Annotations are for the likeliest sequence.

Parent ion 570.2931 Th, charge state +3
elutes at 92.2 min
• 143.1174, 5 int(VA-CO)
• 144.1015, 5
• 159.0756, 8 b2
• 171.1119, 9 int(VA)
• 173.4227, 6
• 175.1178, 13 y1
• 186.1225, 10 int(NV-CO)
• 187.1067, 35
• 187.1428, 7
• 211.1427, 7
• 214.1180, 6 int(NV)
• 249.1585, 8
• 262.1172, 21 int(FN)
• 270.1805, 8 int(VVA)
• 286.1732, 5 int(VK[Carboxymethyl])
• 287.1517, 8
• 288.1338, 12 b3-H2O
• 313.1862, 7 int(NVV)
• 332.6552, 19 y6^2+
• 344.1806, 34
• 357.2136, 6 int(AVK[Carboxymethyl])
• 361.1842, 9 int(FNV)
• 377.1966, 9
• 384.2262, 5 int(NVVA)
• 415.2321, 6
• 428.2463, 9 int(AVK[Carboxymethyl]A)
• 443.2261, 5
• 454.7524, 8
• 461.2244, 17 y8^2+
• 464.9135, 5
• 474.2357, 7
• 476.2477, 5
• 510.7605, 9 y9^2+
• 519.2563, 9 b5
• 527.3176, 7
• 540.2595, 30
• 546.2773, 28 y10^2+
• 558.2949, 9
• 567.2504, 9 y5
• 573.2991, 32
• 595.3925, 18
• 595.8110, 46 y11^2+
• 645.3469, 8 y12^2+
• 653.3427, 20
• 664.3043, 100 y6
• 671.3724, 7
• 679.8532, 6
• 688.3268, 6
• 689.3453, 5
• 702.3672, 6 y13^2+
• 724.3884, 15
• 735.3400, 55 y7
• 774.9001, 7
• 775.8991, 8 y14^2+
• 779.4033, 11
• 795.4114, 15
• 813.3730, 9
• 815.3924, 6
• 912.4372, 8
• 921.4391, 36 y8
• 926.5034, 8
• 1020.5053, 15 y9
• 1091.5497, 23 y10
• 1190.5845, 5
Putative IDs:
1. GTFNVVAVK[Carboxymethyl]APGYGDR | 0.75

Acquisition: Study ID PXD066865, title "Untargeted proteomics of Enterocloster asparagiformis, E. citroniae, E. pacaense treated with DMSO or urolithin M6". Sample conditions: material: cell lysate; treatment: vehicle (DMSO); time: 4 h. Digestion protease: trypsin. Instrument: Orbitrap Fusion.